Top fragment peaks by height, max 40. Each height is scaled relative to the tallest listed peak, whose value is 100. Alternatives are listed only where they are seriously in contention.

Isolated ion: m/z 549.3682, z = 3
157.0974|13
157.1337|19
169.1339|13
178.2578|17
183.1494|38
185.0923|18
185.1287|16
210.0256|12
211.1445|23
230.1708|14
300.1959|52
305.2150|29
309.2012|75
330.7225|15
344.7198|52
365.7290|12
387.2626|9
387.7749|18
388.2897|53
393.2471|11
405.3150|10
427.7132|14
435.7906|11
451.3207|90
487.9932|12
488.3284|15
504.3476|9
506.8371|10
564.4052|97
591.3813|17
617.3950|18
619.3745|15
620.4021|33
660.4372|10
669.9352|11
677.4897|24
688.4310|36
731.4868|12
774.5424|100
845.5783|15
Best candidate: IAPSK(tmtpro)APILK(tmtpro)
Posterior probability: 0.99
Modified residues: a TMTpro tag on K5 and a TMTpro tag on K10
Mass error: +2.4 ppm
Cleavages seen: 6 of 9
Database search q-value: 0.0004
Protein match: Kininogen-1 (Kng1, O08677)
Position in protein: 127-136
Precursor neutral mass: 1645.083 Da
Interpreted peaks: y1 at 451.3207; y2 at 564.4052; y3 at 677.4897; y4 at 774.5424; y4(2+) at 387.7749; y5 at 845.5783; y8(2+) at 731.4868; y8(3+) at 487.9932; b2 at 185.1287; a2 at 157.1337; internal-SK(tmtpro)A at 591.3813; internal-PSK(tmtpro) at 617.3950; internal-APSK(tmtpro) at 688.4310; tag ion at 305.2150; y8(3+) iso1 at 488.3284

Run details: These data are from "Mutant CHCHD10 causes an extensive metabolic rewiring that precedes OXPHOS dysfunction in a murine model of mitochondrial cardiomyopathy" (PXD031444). organism=Mus musculus. Recorded for this sample: material: heart. The peptides come from proteins digested with trypsin. Fragmentation: HCD; instrument: Orbitrap Fusion Lumos.